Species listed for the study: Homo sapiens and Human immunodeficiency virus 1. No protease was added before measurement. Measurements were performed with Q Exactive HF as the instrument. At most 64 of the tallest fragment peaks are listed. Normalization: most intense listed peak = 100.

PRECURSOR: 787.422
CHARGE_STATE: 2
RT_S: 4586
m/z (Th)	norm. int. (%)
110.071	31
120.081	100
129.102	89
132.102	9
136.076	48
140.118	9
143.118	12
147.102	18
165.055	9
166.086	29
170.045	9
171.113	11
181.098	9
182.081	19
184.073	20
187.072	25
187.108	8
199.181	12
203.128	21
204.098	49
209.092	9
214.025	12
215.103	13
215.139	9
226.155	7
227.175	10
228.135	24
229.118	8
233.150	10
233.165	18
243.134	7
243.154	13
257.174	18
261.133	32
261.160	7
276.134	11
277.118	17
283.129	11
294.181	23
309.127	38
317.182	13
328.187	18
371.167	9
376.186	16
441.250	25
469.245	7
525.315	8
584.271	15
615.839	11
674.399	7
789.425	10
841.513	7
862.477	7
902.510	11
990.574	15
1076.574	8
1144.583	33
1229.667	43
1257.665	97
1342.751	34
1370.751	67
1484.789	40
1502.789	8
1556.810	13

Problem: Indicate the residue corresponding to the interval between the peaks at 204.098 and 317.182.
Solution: The gap comes to 113.084. The residue that fits is leucine or isoleucine (L/I), residue mass 113.084.

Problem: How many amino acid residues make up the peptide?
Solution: The peptide is 13 residues long.

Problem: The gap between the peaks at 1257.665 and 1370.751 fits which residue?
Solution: A gap of 113.086 fits leucine or isoleucine (L/I), residue mass 113.084.

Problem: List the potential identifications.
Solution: (-17.03)-QPLFDKRFEIINA [99%]

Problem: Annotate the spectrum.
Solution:
120.081	immonium F
1257.665	b10
1370.751	b11
204.098	y2
1229.667	a10
1484.789	b12
1342.751	a11
1144.583	b9
441.250	a4
187.072	y2-17
294.181	a3
376.186	int. LFD
990.574	y8
584.271	b5
317.182	y3
209.092	b2
181.098	a2
862.477	y7
469.245	b4

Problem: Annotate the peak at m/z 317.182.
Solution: The ion observed at m/z 317.182 is y3. It represents the last 3 residues (INA), charge 1+.

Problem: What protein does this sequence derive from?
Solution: Nucleosome assembly protein 1-like 1 (NAP1L1, P55209, Homo sapiens), residues 111 to 123.